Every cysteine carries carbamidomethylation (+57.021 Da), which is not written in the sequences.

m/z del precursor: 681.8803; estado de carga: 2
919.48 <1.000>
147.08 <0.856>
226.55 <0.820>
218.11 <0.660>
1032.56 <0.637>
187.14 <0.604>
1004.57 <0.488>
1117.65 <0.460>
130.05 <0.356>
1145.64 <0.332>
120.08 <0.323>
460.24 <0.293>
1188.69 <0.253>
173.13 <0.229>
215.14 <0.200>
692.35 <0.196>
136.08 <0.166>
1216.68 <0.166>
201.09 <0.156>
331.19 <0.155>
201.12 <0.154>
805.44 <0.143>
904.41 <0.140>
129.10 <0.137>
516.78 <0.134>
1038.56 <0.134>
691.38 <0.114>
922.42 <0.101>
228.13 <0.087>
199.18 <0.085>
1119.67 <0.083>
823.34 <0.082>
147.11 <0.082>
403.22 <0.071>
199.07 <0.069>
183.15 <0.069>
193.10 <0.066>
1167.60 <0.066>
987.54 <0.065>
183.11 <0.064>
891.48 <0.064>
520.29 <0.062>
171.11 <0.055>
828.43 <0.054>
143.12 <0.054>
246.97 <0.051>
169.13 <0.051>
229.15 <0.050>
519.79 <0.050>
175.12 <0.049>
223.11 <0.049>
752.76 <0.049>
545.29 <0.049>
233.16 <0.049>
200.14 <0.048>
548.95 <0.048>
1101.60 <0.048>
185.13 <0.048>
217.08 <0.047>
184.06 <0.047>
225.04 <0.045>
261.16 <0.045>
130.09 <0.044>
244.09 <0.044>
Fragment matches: y1 147.08, y2 218.11, y3 331.19, b5 545.29, b6 692.35, b7 805.44, b7++ 403.22, b8 919.48, b8++ 460.24, b9 1032.56, b9++ 516.78, b10 1145.64, b11 1216.68, y1-NH3 130.05, y2-NH3 201.09, a8 891.48, a9 1004.57, a10 1117.65, a11 1188.69, internal-IA 185.13, internal-LN-CO 200.14, internal-LN 228.13, internal-FL-CO 233.16, internal-FL 261.16, F immonium 120.08, Y immonium 136.08
Interpretation: RPYGAFLNIIAQ
Estimated probability: 0.99
Other candidates: -
Theoretical neutral mass: 1361.7456 Da
Precursor mass error: +0.3 ppm
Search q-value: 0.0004
Protein: ABC transporter substrate-binding protein (CBS1_09695, A0ABX5QTY2)
Precursor neutral mass: 1361.746 Da
Termini: one end was not made by the enzyme
Order taken from the database: R1-A5

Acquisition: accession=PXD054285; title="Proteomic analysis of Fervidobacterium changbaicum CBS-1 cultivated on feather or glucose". Sample from Fervidobacterium changbaicum. Sample conditions: strain: CBS-1; genome: CP026721. Proteins were cut into peptides with trypsin. Instrument = Orbitrap Exploris 480.